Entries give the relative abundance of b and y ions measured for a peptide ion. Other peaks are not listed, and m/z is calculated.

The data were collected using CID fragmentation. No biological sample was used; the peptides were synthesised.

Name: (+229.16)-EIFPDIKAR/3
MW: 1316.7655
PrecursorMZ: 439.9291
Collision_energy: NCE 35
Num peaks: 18
175.119 100 y1
244.171 999 y4++
246.156 260 y2
301.685 20 y5++
350.211 739 y6++
359.213 60 b1
374.251 430 y3
423.745 80 y7++
472.297 400 b2
480.287 20 y8++
487.335 220 y4
536.816 10 b7++
572.334 70 b8++
602.362 180 y5
619.365 589 b3
699.415 260 y6
831.445 569 b5
944.529 30 b6

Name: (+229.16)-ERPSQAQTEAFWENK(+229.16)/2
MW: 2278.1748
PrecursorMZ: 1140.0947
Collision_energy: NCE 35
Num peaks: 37
359.213 50 b1
376.276 170 y1
490.319 549 y2
513.780 20 b7++
515.314 130 b2
619.361 260 y3
628.825 40 b9++
664.344 150 b10++
691.351 20 y9++
699.399 50 b4
737.878 50 b11++
805.441 689 y4
827.457 150 b5
830.918 90 b12++
834.415 30 y12++
882.941 30 y13++
895.439 130 b13++
898.494 100 b6
952.509 999 y5
960.992 969 y14++
1023.546 829 y6
1026.553 170 b7
1127.601 70 b8
1152.589 110 y7
1253.636 230 y8
1256.643 709 b9
1327.680 190 b10
1381.695 100 y9
1452.732 190 y10
1474.749 380 b11
1580.791 70 y11
1660.828 190 b12
1667.823 30 y12
1764.875 370 y13
1789.871 529 b13
1903.914 150 b14
1920.977 90 y14

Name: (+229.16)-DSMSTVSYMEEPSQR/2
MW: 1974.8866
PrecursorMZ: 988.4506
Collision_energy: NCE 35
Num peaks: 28
345.197 190 b1
390.210 30 y3
432.229 180 b2
487.262 999 y4
563.270 200 b3
616.305 420 y5
650.302 190 b4
707.319 80 y12++
745.348 120 y6
751.349 330 b5
816.356 20 y14++
850.418 440 b6
876.388 240 y7
937.450 320 b7
1039.451 250 y8
1100.513 210 b8
1126.483 719 y9
1225.552 270 y10
1231.554 230 b9
1326.599 210 y11
1360.596 699 b10
1413.631 340 y12
1489.639 809 b11
1544.672 100 y13
1586.692 10 b12
1631.704 320 y14
1673.724 10 b13
1801.782 80 b14

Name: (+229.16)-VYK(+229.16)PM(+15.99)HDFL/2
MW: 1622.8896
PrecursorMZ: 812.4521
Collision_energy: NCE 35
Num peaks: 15
329.239 60 b1
473.810 20 b4++
492.302 40 b2
531.256 30 y4
547.328 20 b5++
615.857 110 b6++
648.336 20 y8++
673.371 999 b7++
678.292 20 y5
746.905 330 b8++
775.344 120 y6
849.560 230 b3
1093.648 20 b5
1132.602 30 y7
1295.666 60 y8